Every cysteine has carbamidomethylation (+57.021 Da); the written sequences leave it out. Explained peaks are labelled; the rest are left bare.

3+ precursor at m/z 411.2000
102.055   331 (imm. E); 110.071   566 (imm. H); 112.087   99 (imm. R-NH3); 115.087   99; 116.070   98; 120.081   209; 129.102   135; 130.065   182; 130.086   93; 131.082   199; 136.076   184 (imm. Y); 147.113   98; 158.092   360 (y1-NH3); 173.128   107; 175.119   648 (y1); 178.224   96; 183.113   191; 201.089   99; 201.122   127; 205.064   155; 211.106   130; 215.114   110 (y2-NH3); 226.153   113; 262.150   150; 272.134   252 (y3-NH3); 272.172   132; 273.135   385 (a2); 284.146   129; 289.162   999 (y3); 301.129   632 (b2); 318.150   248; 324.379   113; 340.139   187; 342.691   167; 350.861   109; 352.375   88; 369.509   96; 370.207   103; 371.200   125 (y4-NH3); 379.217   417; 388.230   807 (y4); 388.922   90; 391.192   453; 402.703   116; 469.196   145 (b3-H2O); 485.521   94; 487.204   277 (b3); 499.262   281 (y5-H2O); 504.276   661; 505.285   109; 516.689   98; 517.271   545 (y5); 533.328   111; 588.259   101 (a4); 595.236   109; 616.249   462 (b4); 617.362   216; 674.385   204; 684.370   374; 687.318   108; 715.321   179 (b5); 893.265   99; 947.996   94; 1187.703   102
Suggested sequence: HYWEVEVGGR (99%)
Modifications: none
Intensity explained: 51%
Backbone bonds with an ion: 7 of 9
Measured neutral mass: 1230.578 Da
Residues whose order the peaks leave open: H1-Y2

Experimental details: Experimental condition: run type: standard. The technique used to fragment the peptides was HCD. Material: synthetic peptides.